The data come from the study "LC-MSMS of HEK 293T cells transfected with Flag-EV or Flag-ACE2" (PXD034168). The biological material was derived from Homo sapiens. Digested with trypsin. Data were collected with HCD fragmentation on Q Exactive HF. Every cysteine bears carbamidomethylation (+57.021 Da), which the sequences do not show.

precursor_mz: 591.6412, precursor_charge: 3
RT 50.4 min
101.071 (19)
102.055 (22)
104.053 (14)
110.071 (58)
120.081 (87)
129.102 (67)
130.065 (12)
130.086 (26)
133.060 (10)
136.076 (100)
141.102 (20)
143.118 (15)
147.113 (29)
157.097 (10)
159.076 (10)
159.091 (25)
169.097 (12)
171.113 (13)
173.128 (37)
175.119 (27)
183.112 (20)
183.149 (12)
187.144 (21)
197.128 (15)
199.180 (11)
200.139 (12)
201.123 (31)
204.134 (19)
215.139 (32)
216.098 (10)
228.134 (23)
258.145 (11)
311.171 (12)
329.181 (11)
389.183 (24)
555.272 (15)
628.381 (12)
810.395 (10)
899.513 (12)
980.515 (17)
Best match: LNTILNTM(ox)STIYSTGK - probable
Elemental formula: C76H129N19O27S | Mass error: -0.5 ppm | Explained intensity: 35% | Bonds covered: 5 of 15 | Source protein: Angiotensin-converting enzyme 2 (ACE2, Q9BYF1) | Position in protein: 116-131 | Protein's organism: Homo sapiens | Neutral mass: 1771.902 Da | Order not fixed by the main ion series: L1-N2, I4-I11, Y12-T14
Labelled peaks: imm(Y) = 136.076; y1-H2O = 129.102; y1 = 147.113; y1-NH3 = 130.086; b2 = 228.134; y2 = 204.134; y5 = 555.272; imm(M) = 104.053; b3-H2O = 311.171; a2 = 200.139; b3 = 329.181